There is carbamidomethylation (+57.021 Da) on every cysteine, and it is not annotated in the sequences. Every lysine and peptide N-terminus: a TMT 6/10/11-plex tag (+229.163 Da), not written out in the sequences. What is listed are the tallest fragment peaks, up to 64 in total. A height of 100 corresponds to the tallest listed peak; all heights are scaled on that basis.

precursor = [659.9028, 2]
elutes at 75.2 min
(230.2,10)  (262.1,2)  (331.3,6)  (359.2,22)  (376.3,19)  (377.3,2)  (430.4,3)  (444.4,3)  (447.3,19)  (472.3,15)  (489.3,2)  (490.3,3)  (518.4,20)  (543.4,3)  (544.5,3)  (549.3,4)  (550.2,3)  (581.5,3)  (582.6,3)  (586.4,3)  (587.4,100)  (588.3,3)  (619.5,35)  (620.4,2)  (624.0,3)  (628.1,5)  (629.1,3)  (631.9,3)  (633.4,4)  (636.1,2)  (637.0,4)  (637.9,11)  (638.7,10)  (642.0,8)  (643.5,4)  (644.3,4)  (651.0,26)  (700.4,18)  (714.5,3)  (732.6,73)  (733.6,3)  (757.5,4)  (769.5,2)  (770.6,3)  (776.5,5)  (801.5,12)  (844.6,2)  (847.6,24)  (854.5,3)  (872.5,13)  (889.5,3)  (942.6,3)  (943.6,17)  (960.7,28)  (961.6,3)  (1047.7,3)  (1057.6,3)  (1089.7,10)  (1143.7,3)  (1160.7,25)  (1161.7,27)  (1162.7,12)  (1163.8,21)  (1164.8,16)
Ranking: {"ELN[Deamidated]ITAAK": "99%"}
Modifications: deamidation on N3; Chemical formula: C53[13C]8H105N11[15N]2O18; Calculated monoisotopic mass: 1317.7910 Da; Mass error: +0.1 ppm; Intensity explained: 67%; Bonds covered: 7 of 7; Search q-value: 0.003; Protein's organism: Homo sapiens; Observed mass: 1317.791 Da
Interpreted peaks: 376.3 y(1) +K | 447.3 y(2) +A | 518.4 y(3) +A | 619.5 y(4) +T | 732.6 y(5) +I | 847.6 y(6) +N[Deamidated] | 960.7 y(7) +L | 359.2 b(1) +E | 472.3 b(2) +L | 587.4 b(3) +N[Deamidated] | 700.4 b(4) +I | 801.5 b(5) +T | 872.5 b(6) +A | 943.6 b(7) +A | 430.4 y(2)-NH3 | 714.5 y(5)-H2O | 942.6 y(7)-H2O | 854.5 b(6)-H2O | 331.3 a(1) | 444.4 a(2) | 651.0 prec-H2O++ | 377.3 y(1) 13C | 588.3 b(3) 13C | 620.4 y(4) 13C | 733.6 y(5) 13C | 961.6 y(7) 13C

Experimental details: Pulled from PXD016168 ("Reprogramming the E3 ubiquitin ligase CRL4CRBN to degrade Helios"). Taxonomy: Homo sapiens. Sample conditions: run type: fraction series; strain: Jurkat; material: cells; health: T-cell acute lymphoblastic leukemia cell line; time: 4 hours; tmt channels: vehicle (DMSO) x3, ALV1 1 µM, ALV2 1 µM; fraction: 15. Protein digestion was performed with trypsin. Instrument and fragmentation method: Orbitrap Fusion Lumos, CID. MS2 resolution: low (0.5 m/z tolerance).